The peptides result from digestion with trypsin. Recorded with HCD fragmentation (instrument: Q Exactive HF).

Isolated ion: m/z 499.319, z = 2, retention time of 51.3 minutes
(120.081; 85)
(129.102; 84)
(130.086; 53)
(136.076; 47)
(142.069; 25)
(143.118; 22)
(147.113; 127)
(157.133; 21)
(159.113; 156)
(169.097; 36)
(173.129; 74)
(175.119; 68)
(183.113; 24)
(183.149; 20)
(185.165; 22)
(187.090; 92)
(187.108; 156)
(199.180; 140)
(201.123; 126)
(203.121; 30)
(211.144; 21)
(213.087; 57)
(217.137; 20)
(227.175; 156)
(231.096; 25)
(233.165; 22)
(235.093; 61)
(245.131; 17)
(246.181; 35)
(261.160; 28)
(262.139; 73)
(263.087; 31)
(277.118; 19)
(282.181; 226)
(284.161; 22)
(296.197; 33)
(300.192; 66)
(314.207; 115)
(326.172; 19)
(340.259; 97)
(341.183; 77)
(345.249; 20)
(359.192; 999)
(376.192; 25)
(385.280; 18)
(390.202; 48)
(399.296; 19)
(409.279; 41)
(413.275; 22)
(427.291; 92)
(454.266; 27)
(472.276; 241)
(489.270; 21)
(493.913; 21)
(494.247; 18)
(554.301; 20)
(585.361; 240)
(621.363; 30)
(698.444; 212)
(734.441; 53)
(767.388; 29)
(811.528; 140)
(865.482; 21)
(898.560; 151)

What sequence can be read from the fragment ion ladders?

The precursor at m/z 499.319, charge 2+, has a neutral mass of 996.623 Da.

Stepping through the y ions from the C-terminus, beginning from water plus a proton (19.018):
y1 147.113: +128.095 = K
y2 262.139: +115.026 = D
y3 359.192: +97.053 = P
y4 472.276: +113.084 = L/I
y5 585.361: +113.085 = L/I
y6 698.444: +113.083 = L/I
y7 811.528: +113.084 = L/I
y8 898.560: +87.032 = S
MH+ exceeds the last y ion by 99.07, corresponding to V

The b-ion series, read from the N-terminus, with a start of 1.007 (one proton):
b2 187.108: +186.101 = maybe S + V; order not shown
b3 300.192: +113.084 = L/I
b4 413.275: +113.083 = L/I

VSLLLLPDK, calculated mass 996.622 Da, is the peptide that was matched. Caveat: nothing in these steps tells L from I.

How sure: 99%
Ion assignments: y1-H2O 129.102 | y1-NH3 130.086 | y1 147.113 | a2 159.113 | b2-H2O 169.097 | internal SL-CO 173.129 | internal SL-H2O 183.113 | internal LP-CO 183.149 | b2 187.108 | internal LL-CO 199.180 | internal SL 201.123 | internal LP 211.144 | internal PD 213.087 | internal LL 227.175 | y2 262.139 | b3-H2O 282.181 | internal SLL-H2O 296.197 | b3 300.192 | internal SLL 314.207 | internal LPD 326.172 | internal LLL 340.259 | y3-H2O 341.183 | y3 359.192 | a4 385.280 | b4 413.275 | internal SLLL 427.291 | y4-H2O 454.266 | y4 472.276 | y5 585.361 | y6 698.444 | y7 811.528 | y8 898.560